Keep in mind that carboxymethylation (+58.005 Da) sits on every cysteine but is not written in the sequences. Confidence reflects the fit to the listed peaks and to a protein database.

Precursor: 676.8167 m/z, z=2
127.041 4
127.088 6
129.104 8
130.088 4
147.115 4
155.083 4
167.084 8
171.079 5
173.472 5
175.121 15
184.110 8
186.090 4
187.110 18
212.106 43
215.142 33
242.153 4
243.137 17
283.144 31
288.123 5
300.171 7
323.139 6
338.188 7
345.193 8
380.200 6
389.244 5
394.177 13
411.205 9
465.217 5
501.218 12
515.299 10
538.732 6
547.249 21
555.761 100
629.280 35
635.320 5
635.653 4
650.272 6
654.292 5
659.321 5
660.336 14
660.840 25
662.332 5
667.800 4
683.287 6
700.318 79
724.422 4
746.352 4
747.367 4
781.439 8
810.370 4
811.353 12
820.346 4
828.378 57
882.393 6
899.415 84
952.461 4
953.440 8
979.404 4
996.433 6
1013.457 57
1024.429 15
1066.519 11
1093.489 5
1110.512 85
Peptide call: LEPNAQAQM[Dioxidation]YR (90%)
Mods: dioxidation on M9
Theoretical neutral mass: 1351.6190 Da
Explained intensity: 73%
Bonds covered: 9 of 10
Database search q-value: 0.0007
Observed mass: 1351.619 Da
Labelled peaks: 175.121 -> y1, 338.188 -> y2, 501.218 -> y3, 629.280 -> y4, 700.318 -> y5, 828.378 -> y6, 899.415 -> y7, 1013.457 -> y8, 1110.512 -> y9, 555.761 -> y9++, 243.137 -> b2, 683.287 -> y5-NH3, 811.353 -> y6-NH3, 882.393 -> y7-NH3, 996.433 -> y8-NH3, 1093.489 -> y9-NH3, 547.249 -> y9-NH3++, 635.320 -> b6-H2O, 215.142 -> a2, 184.110 -> PN-CO internal, 186.090 -> NA internal, 212.106 -> PN internal, 283.144 -> PNA internal, 411.205 -> PNAQ internal

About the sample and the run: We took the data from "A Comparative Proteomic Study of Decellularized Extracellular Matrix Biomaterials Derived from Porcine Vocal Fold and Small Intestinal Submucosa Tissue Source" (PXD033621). The sample derives from Sus scrofa. Conditions of this sample: material: small intestinal submucosa; treatment: decellularized (commercial). For digestion, trypsin was used. The spectra were recorded on Orbitrap Fusion.